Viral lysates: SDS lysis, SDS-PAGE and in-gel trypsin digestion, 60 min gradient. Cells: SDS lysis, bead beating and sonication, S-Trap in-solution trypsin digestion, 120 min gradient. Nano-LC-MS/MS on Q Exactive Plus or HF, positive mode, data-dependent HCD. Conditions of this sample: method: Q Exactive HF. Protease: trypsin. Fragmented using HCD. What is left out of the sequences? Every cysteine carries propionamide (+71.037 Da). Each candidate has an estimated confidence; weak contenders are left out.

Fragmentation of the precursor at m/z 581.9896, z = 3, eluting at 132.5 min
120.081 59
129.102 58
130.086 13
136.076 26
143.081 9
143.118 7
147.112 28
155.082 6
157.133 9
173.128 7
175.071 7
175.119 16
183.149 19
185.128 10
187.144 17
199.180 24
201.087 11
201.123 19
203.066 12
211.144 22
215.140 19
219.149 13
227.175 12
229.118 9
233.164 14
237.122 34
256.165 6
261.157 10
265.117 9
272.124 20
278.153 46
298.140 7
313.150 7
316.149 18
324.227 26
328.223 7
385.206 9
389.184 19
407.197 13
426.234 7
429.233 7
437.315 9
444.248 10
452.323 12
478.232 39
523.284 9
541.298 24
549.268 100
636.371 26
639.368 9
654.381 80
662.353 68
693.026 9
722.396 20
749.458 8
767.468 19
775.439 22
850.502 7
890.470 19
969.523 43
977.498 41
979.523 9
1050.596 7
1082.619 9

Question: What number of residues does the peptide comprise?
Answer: It has 16 residues.

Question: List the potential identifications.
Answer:
1. DSKPILISDLLAAEMK, 0.99

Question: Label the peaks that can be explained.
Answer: 147.112 is y1, 278.153 is y2, 407.197 is y3, 478.232 is y4, 549.268 is y5, 662.353 is y6, 775.439 is y7, 890.470 is y8, 977.498 is y9, 203.066 is b2, 541.298 is b5, 654.381 is b6, 767.468 is b7, 969.523 is b9, 1082.619 is b10, 129.102 is y1-H2O, 130.086 is y1-NH3, 389.184 is y3-H2O, 313.150 is b3-H2O, 523.284 is b5-H2O, 636.371 is b6-H2O, 749.458 is b7-H2O, 175.071 is a2, 143.081 is int AA, 157.133 is int LA-CO, 173.128 is int IS-CO, 183.149 is int PI-CO, 185.128 is int LA, 199.180 is int IL-CO, 201.087 is int AE, 201.123 is int IS, 211.144 is int PI, 227.175 is int IL, 229.118 is int DL, 256.165 is int LAA, 272.124 is int AAE, 298.140 is int ISD-H2O, 316.149 is int ISD, 324.227 is int PIL, 385.206 is int LAAE, 429.233 is int LISD, 437.315 is int PILI, 452.323 is int KPIL, 639.368 is int PILISD